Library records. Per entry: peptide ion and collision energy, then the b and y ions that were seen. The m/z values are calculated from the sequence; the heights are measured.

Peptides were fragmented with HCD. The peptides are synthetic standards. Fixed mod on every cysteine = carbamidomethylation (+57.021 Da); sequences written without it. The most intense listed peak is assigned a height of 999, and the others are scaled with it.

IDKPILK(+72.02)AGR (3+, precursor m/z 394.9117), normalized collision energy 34
175.119  548 y1
229.118  45 b2
232.140  132 y2
252.150  25 y4++
303.178  416 y3
357.213  28 b3
413.761  179 y7++
454.266  44 b4
476.297  26 b8++
477.808  23 y8++
503.294  482 y4
567.350  27 b5
616.378  559 y5
680.434  23 b6
729.462  275 y6
826.515  999 y7

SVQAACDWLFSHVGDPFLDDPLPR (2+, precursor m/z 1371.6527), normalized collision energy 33
175.119  94 y1
187.108  29 b2
272.172  89 y2
315.166  86 b3
386.203  72 b4
457.241  30 b5
482.309  999 y4
597.336  115 y5
617.271  15 b6
712.362  20 y6
732.298  34 b7
918.377  21 b8
1031.462  16 b9
1069.568  325 y9
1179.528  16 b21++
1184.595  24 y10
1241.616  73 y11
1340.684  51 y12
1477.743  42 y13

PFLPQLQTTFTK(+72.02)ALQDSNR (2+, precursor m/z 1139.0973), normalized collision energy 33
175.119  317 y1
245.128  999 b2
358.213  167 b3
376.194  567 y3
619.279  187 y5
732.363  195 y6
803.401  388 y7
960.495  141 y16++
1003.517  143 y8
1104.564  455 y9
1251.633  353 y10
1352.680  408 y11
1453.728  653 y12
1581.787  305 y13
1694.871  261 y14
1919.982  233 y16

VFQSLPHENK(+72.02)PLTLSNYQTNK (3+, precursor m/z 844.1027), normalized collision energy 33
147.113  110 y1
181.605  91 y3++
247.144  417 b2
261.156  228 y2
327.166  50 y5++
362.203  431 y3
375.203  163 b3
462.235  91 b4
490.262  215 y4
626.820  88 b10++
639.838  80 y11++
653.325  267 y5
767.368  249 y6
809.430  50 b7
854.400  856 y7
929.968  129 y15++
938.473  55 b8
939.491  50 b16++
967.484  612 y8
978.495  405 y16++
1035.037  68 y17++
1052.516  172 b9
1068.532  902 y9
1078.553  123 y18++
1181.616  176 y10
1252.632  509 b10
1278.669  999 y11
1478.785  45 y12
1592.828  73 y13
1721.870  82 y14

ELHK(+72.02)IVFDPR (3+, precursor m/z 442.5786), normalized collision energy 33
136.589  2 y2++
175.119  144 y1
243.134  3 b2
267.637  4 y4++
272.172  999 y2
347.200  3 b5++
380.193  52 b3
387.199  9 y3
534.267  38 y4
580.309  101 b4
633.336  26 y5
693.393  55 b5
746.420  2 y6
792.461  13 b6

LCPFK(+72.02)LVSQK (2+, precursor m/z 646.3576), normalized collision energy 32
147.113  855 y1
274.122  25 b2
275.171  132 y2
362.203  278 y3
387.740  25 y6++
461.272  171 y4
461.274  171 y7++
509.800  679 y8++
574.356  269 y5
718.359  42 b5
774.472  175 y6
921.540  230 y7
930.512  23 b7
1018.593  999 y8
1145.602  44 b9

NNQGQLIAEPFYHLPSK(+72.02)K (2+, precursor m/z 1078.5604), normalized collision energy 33
147.113  190 y1
229.093  247 b2
347.229  239 y2
357.152  280 b3
414.173  147 b4
531.314  999 y4
644.398  279 y5
781.457  192 y6
1188.641  423 y9
1388.721  288 y11
1501.805  192 y12

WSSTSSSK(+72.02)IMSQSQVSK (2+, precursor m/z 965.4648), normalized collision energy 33
147.113  271 y1
234.145  516 y2
274.119  323 b2
548.304  410 y5
763.394  674 y7
894.435  999 y8
1007.519  912 y9
1207.635  533 y10
1381.699  359 y12

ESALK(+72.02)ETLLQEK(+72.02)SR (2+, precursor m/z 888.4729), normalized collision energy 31
175.119  469 y1
217.082  39 b2
262.151  149 y2
288.119  244 b3
401.203  237 b4
462.267  208 y3
473.272  90 y7++
588.317  28 y9++
601.319  148 b5
688.375  164 y10++
719.368  276 y5
730.362  40 b6
744.917  34 y11++
831.409  56 b7
832.452  664 y6
944.494  53 b8
945.536  290 y7
1046.584  999 y8
1175.627  915 y9
1375.743  209 y10
1488.827  32 y11
1559.864  23 y12

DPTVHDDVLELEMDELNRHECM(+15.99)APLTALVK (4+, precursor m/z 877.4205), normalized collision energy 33
147.113  598 y1
213.087  145 b2
246.181  386 y2
314.135  377 b3
430.302  197 y4
496.738  193 b9++
531.350  172 y5
550.262  334 b5
561.259  270 b10++
741.487  683 y7
780.316  183 b7
812.524  190 y8
879.384  699 b8
959.559  176 y9
992.468  486 b9
1121.511  999 b10

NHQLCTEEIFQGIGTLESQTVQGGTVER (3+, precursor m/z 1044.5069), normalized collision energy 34
175.119  867 y1
252.109  377 b2
304.162  201 y2
380.168  201 b3
493.252  259 b4
618.321  821 y6
729.328  428 b12++
746.379  927 y7
845.448  634 y8
946.495  704 y9
1012.415  737 b8
1074.554  447 y10
1125.499  950 b9
1161.586  998 y11
1272.568  373 b10
1290.628  999 y12
1403.713  279 y13
1504.760  198 y14
1561.782  657 y15

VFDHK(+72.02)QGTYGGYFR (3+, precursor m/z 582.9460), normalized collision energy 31
175.119  126 y1
243.129  19 y3++
247.144  65 b2
250.119  5 b4++
271.640  6 y4++
300.150  12 y5++
322.187  79 y2
350.177  13 b5++
362.171  9 b3
381.682  41 y6++
414.206  37 b6++
442.717  20 b7++
485.251  67 y3
493.241  29 b8++
499.230  46 b4
542.272  239 y4
574.772  9 b9++
599.294  999 y5
603.283  1 b10++
624.804  2 y10++
693.333  53 y11++
699.346  66 b5
750.847  28 y12++
762.357  469 y6
824.381  64 y13++
827.405  77 b6
863.405  79 y7
884.426  63 b7
920.426  126 y8
985.474  79 b8
1048.485  50 y9
1205.559  4 b10
1248.601  46 y10
1425.643  2 b12

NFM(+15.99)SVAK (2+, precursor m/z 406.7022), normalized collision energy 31
147.113  781 y1
218.150  693 y2
262.119  255 b2
276.147  26 y5++
317.218  118 y3
349.681  298 y6++
404.250  815 y4
409.154  33 b3
496.186  33 b4
551.286  999 y5
666.292  6 b6
698.354  395 y6